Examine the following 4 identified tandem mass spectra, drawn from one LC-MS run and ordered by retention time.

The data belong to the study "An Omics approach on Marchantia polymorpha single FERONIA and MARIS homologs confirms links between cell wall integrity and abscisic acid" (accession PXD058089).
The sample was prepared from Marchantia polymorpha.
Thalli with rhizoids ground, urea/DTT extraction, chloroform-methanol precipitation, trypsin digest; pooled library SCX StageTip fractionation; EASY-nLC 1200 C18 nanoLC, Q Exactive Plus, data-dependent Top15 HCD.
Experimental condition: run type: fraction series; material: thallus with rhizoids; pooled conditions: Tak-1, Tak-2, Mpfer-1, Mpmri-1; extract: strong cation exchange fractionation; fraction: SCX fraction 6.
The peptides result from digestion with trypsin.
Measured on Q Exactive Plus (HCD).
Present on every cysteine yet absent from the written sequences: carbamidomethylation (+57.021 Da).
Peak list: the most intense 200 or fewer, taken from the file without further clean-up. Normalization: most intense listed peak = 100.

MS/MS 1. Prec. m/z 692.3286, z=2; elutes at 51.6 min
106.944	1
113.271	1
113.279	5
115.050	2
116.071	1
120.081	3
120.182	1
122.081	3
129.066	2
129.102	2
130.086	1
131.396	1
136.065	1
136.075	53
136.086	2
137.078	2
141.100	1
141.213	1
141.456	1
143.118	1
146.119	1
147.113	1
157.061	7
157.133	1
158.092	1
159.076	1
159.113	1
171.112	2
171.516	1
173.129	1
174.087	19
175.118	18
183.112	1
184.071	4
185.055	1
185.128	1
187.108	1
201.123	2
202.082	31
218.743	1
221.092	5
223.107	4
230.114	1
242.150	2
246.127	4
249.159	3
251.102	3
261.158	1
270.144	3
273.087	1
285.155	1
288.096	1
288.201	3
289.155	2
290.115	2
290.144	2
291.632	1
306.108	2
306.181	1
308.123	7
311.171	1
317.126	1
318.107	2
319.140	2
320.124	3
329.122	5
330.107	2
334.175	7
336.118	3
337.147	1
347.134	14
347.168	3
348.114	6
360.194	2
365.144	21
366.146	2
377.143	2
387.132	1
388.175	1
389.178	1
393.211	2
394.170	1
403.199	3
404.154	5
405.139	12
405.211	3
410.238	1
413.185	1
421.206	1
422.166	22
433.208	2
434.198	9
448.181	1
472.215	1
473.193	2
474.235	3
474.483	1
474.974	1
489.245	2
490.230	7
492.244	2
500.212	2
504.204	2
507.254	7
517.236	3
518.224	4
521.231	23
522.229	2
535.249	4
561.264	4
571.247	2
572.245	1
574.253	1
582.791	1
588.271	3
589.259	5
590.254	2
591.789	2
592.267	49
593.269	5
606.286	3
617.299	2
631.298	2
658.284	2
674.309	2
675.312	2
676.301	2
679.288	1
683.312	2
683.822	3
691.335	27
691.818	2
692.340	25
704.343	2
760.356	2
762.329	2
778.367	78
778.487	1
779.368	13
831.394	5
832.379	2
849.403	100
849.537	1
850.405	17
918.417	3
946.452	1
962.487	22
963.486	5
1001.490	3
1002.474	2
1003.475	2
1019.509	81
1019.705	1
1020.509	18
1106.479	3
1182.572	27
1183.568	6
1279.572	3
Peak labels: 175.12 y1, 290.14 y2, 347.17 y3, 434.20 y4, 521.23 y5, 592.27 y6, 778.37 y8, 849.40 y9, 962.49 y10, 1019.51 y11, 1182.57 y12, 591.79 y12^2+, 202.08 b2, 365.14 b3, 422.17 b4, 535.25 b5, 606.29 b6, 158.09 y1-NH3, 504.20 y5-NH3, 574.25 y6-H2O, 674.31 y7-NH3, 760.36 y8-H2O, 831.39 y9-H2O, 832.38 y9-NH3, 1001.49 y11-H2O, 1002.47 y11-NH3, 184.07 b2-H2O, 185.06 b2-NH3, 347.13 b3-H2O, 348.11 b3-NH3, 404.15 b4-H2O, 405.14 b4-NH3, 517.24 b5-H2O, 518.22 b5-NH3, 588.27 b6-H2O, 589.26 b6-NH3, 675.31 b7-H2O, 174.09 a2, 337.15 a3, 394.17 a4, 507.25 a5, 143.12 internal GL-CO, 157.13 internal LA-CO, 159.08 internal AS, 159.11 internal SV-CO, 171.11 internal GL, 185.13 internal LA, 187.11 internal SV, 221.09 internal YG, 223.11 internal SY-CO, 242.15 internal GLA, 251.10 internal SY, 290.12 internal SYG-H2O, 308.12 internal SYG, 334.18 internal YGL, 405.21 internal YGLA, 421.21 internal SYGL, 136.08 imm(Y), 137.08 imm(Y) M+1, 366.15 b3 M+1, 522.23 y5 M+1, 593.27 y6 M+1, 779.37 y8 M+1, 850.41 y9 M+1, 963.49 y10 M+1, 1003.48 y11-NH3 M+1, 1020.51 y11 M+1, 1183.57 y12 M+1
Interpretation: NSYGLASVASSGDR (prob. 99%)
Error: +0.0 ppm
Bond coverage: 11 of 13
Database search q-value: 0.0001

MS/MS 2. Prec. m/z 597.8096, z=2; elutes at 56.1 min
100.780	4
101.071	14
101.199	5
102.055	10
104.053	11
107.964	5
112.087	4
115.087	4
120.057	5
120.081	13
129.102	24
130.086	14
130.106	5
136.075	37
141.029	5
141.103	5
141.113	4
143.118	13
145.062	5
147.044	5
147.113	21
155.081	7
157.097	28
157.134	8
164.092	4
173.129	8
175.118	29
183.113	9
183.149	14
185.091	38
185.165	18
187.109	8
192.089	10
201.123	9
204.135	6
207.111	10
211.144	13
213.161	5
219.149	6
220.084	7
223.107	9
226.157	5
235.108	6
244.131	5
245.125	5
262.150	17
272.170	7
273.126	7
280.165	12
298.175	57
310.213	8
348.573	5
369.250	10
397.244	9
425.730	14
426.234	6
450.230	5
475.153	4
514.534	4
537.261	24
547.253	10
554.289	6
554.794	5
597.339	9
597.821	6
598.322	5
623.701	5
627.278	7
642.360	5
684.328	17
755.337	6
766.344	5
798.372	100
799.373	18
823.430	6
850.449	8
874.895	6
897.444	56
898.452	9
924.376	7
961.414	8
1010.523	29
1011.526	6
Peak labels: 175.12 y1, 450.23 y4, 537.26 y5, 684.33 y6, 798.37 y7, 897.44 y8, 1010.52 y9, 554.29 y10^2+, 185.09 b2, 298.18 b3, 397.24 b4, 280.17 b3-H2O, 157.10 a2, 369.25 a4, 183.15 internal PL-CO, 185.17 internal LV-CO, 207.11 internal FS-CO, 211.14 internal PL, 213.16 internal LV, 235.11 internal FS, 310.21 internal PLV, 112.09 imm(R-NH3), 120.08 imm(F), 554.79 y10^2+ M+1, 799.37 y7 M+1, 898.45 y8 M+1, 1011.53 y9 M+1
Interpretation: SPLVNFSSSTR (prob. 99%)
Error: +0.5 ppm
Bond coverage: 8 of 10
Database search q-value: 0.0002

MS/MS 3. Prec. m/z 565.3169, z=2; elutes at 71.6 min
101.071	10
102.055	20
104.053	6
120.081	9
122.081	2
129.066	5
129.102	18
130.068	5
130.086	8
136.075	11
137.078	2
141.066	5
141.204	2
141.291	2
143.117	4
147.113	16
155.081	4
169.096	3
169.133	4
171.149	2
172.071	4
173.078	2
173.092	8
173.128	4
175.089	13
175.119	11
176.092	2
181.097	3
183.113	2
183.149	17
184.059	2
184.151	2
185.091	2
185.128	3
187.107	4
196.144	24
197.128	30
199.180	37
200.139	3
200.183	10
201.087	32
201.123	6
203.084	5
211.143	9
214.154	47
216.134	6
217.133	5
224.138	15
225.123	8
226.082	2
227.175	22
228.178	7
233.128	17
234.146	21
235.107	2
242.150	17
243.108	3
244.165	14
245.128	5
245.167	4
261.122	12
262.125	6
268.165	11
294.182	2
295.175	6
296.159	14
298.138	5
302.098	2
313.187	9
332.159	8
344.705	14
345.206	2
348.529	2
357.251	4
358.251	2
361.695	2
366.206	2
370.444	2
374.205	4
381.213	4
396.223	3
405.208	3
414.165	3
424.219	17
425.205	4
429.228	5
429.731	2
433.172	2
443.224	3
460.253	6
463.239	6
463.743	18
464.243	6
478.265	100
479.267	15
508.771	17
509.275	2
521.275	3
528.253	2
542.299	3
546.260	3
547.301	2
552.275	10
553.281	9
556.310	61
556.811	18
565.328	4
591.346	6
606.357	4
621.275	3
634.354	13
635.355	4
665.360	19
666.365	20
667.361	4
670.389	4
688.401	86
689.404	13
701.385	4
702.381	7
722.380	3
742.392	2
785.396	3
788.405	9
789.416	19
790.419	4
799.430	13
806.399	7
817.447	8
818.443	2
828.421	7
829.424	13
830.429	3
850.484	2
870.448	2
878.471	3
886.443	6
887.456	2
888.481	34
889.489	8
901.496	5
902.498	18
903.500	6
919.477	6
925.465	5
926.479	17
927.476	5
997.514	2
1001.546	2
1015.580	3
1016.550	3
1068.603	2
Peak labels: 147.11 y1, 234.15 y2, 381.21 y3, 478.27 y4, 591.35 y5, 688.40 y6, 344.71 y6^2+, 817.45 y7, 888.48 y8, 242.15 b2, 313.19 b3, 129.10 y1-H2O, 130.09 y1-NH3, 216.13 y2-H2O, 460.25 y4-H2O, 670.39 y6-H2O, 799.43 y7-H2O, 224.14 b2-H2O, 225.12 b2-NH3, 295.18 b3-H2O, 296.16 b3-NH3, 424.22 b4-H2O, 425.21 b4-NH3, 521.28 b5-H2O, 634.35 b6-H2O, 878.47 b8-H2O, 101.07 a1, 214.15 a2, 556.31 precursor-H2O^2+, 173.09 internal AE-CO, 183.15 internal PL-CO, 185.13 internal LA, 201.09 internal AE, 211.14 internal PL, 217.13 internal PF-CO, 235.11 internal FS, 245.13 internal PF, 298.14 internal AEP, 332.16 internal PFS, 542.30 internal PLPFS, 102.06 imm(E), 120.08 imm(F), 184.15 internal PL-CO M+1, 345.21 y6^2+ M+1, 479.27 y4 M+1, 556.81 precursor-H2O^2+ M+1, 635.36 b6-H2O M+1, 689.40 y6 M+1, 889.49 y8 M+1
Interpretation: QLAEPLPFSK (prob. 99%)
Error: +1.2 ppm
Bond coverage: 8 of 9
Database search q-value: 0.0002

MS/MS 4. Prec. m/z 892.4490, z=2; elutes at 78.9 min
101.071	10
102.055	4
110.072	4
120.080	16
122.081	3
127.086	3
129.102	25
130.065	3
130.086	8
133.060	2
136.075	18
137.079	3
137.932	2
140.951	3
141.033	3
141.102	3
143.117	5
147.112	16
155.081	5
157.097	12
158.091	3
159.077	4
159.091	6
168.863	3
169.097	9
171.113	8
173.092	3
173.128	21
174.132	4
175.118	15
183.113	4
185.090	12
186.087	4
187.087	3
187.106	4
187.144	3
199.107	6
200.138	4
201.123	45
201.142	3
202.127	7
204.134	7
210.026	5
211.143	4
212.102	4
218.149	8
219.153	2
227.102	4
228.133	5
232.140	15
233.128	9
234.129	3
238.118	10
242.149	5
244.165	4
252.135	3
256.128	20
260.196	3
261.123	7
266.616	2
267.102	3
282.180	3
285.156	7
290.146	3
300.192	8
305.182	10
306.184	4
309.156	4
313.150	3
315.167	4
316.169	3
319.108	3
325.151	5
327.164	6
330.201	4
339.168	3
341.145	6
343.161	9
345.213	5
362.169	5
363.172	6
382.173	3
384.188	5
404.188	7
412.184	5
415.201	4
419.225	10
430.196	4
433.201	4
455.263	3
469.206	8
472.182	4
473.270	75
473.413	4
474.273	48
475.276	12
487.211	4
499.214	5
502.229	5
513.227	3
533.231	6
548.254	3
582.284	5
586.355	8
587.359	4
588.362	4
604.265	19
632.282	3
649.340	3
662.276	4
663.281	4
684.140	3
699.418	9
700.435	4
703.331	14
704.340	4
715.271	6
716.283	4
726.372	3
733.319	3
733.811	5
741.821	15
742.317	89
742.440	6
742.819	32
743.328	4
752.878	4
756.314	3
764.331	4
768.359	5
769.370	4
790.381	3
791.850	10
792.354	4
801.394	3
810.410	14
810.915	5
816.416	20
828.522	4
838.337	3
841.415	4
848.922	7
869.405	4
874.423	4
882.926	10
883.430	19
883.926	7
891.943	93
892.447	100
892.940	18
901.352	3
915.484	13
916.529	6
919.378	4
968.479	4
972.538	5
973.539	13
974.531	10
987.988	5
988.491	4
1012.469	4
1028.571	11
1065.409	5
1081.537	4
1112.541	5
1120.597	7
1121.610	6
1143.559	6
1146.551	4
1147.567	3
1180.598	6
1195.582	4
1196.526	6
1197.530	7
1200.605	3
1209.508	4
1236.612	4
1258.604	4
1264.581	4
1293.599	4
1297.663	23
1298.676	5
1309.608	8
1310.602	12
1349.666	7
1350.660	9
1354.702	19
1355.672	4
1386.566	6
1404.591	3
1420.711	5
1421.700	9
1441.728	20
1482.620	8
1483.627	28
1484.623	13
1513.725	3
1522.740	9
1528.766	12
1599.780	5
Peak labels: 175.12 y1, 232.14 y2, 404.19 y4, 533.23 y5, 604.27 y6, 703.33 y7, 816.42 y8, 915.48 y9, 1028.57 y10, 1200.61 y12, 1297.66 y13, 649.34 y13^2+, 1354.70 y14, 1441.73 y15, 1528.77 y16, 1599.78 y17, 848.92 y18^2+, 185.09 b2, 256.13 b3, 343.16 b4, 430.20 b5, 487.21 b6, 756.31 b9, 869.41 b10, 968.48 b11, 1081.54 b12, 1180.60 b13, 158.09 y1-NH3, 238.12 b3-H2O, 325.15 b4-H2O, 412.18 b5-H2O, 469.21 b6-H2O, 157.10 a2, 228.13 a3, 315.17 a4, 883.43 precursor-H2O^2+, 212.10 internal GPG, 102.06 imm(E), 704.34 y7 M+1, 883.93 precursor-H2O^2+ M+1, 1298.68 y13 M+1
Interpretation: SPASSGPGDLVLVAEGDGR (prob. 99%)
Error: +4.8 ppm
Bond coverage: 16 of 18
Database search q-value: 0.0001
Another precursor seems to contribute: YPTANDFGSEIIPASAK [z=2] - 147.11 y1, 218.15 y2, 261.12 b2, 305.18 y3, 362.17 b3, 473.27 y5, 586.36 y6, 662.28 b6, 972.54 y10